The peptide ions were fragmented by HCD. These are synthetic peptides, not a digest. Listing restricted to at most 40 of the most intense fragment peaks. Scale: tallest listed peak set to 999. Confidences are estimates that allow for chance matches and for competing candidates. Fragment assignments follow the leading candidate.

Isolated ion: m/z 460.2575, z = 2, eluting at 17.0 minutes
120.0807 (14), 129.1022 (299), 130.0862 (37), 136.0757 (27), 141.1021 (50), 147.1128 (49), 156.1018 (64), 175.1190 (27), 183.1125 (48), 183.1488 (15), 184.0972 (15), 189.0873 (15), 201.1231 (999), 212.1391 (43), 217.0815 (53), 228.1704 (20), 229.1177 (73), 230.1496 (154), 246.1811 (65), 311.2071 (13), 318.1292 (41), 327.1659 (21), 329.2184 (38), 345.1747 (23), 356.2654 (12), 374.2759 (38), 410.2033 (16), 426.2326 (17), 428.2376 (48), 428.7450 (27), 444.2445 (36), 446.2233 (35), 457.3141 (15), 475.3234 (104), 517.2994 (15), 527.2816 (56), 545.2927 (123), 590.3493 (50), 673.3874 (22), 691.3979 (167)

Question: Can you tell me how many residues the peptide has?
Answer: Number of residues: 8.

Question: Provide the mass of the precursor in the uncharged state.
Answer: With 1.00728 as the proton mass, (m/z − 1.00728) × 2 = 918.500 Da.

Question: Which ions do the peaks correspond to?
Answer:
  147.1128 y1
  246.1811 y2
  374.2759 y3
  475.3234 y4
  590.3493 y5
  691.3979 y6
  229.1177 b2
  129.1022 y1-H2O
  130.0862 y1-NH3
  228.1704 y2-H2O
  356.2654 y3-H2O
  457.3141 y4-H2O
  673.3874 y6-H2O
  201.1231 a2
  189.0873 TD-CO internal
  212.1391 TK-H2O internal
  217.0815 TD internal
  230.1496 TK internal
  311.2071 TKV-H2O internal
  318.1292 TDT internal
  327.1659 DTK-H2O internal
  329.2184 TKV internal
  345.1747 DTK internal
  444.2445 DTKV internal
  446.2233 TDTK internal

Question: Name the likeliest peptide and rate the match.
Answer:
1. DITDTKVK	firm, 99%

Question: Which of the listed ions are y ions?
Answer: y1, y2, y3, y4, y5 and y6.

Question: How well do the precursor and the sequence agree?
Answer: Error -1.9 ppm vs. calculated m/z 460.2584.

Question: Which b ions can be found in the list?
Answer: b2.

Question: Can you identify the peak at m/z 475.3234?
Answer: The ion observed at m/z 475.3234 is y4. It represents the last 4 residues (TKVK), charge 1+.